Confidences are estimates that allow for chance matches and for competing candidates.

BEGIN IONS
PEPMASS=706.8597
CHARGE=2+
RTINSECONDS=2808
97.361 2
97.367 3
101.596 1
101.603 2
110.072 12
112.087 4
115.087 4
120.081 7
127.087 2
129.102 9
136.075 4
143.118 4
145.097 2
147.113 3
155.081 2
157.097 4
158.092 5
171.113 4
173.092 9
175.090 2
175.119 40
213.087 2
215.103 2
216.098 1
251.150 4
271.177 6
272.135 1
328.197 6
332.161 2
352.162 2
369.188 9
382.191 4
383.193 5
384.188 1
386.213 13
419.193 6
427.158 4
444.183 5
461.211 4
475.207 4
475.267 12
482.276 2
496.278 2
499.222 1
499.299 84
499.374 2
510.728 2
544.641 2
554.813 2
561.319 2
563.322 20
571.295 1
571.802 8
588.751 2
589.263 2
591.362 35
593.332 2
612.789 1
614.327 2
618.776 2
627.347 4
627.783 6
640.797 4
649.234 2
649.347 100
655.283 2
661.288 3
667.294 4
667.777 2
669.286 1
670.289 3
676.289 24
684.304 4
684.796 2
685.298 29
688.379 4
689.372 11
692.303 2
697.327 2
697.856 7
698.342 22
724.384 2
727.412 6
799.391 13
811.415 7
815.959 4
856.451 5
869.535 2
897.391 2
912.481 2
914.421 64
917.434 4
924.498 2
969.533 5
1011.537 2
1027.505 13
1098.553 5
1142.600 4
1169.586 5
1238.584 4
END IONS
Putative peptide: DGDRIEIDIPNR (prob. 0.99)
Elemental formula: C58H97N19O22
Theoretical neutral mass: 1411.7056 Da
Matched intensity: 55%
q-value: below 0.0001
Precursor neutral mass: 1411.705 Da
Fragment assignments: 649.347 y11^2; 499.299 y4; 914.421 b8; 175.119 y1; 698.342 prec-NH3^2; 563.322 y9^2; 799.391 b7; 1027.505 b9; 386.213 y3; 369.188 y3-NH3; 697.856 prec-H2O^2; 727.412 y6; 856.451 y7; 158.092 y1-NH3; 969.533 y8; 444.183 b4; 112.087 Imm-R-NH3; 427.158 b4-NH3; 554.813 y9-NH3^2; 614.327 y5; 897.391 b8-NH3; 482.276 y4-NH3; 272.135 y2-NH3; 669.286 b6-NH3

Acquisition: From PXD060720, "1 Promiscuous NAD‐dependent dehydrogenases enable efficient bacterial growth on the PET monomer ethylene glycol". Organism: Paracoccus denitrificans SD1. Conditions of this sample: material: cells. The sample was digested using trypsin. Instrument and fragmentation method: Orbitrap Exploris 480, HCD.